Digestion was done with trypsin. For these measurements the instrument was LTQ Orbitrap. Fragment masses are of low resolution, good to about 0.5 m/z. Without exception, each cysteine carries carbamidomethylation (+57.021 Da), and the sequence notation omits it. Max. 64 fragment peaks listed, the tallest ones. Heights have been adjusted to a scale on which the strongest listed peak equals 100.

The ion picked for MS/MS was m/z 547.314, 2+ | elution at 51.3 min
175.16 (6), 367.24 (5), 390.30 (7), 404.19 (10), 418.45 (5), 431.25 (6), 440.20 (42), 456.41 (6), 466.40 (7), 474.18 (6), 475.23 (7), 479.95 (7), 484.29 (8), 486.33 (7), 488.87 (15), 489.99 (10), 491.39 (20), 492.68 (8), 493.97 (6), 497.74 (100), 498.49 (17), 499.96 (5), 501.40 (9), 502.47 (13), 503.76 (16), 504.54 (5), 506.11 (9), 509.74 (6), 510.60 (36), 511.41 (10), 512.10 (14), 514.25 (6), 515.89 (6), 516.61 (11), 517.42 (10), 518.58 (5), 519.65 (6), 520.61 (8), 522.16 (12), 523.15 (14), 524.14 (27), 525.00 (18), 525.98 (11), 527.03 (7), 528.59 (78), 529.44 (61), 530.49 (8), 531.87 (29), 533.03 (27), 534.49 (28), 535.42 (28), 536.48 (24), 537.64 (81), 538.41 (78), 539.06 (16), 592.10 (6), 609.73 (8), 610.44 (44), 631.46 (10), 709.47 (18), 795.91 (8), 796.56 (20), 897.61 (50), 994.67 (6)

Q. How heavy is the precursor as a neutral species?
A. (m/z − 1.00728) × 2 = 1092.613 Da.

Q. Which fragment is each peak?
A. 610.44 = y6, 709.47 = y7 +V, 796.56 = y8 +S, 897.61 = y9 +T, 994.67 = y10 +P, 497.74 = y10^2, 484.29 = b5, 367.24 = b4-18, 466.40 = b5-18, 456.41 = a5

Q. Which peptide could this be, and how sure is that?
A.
1. VPTSVLSGAEK(+6) | high

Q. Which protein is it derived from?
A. Myosin tail region-interacting protein MTI1 (BBC1, P47068), residues 848 to 858.

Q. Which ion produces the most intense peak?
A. m/z 497.74 is y10^2: the last 10 residues (PTSVLSGAEK), charge 2+.

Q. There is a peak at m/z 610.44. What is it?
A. m/z: 610.44 | Ion: y6 | Description: the last 6 residues (LSGAEK), charge 1+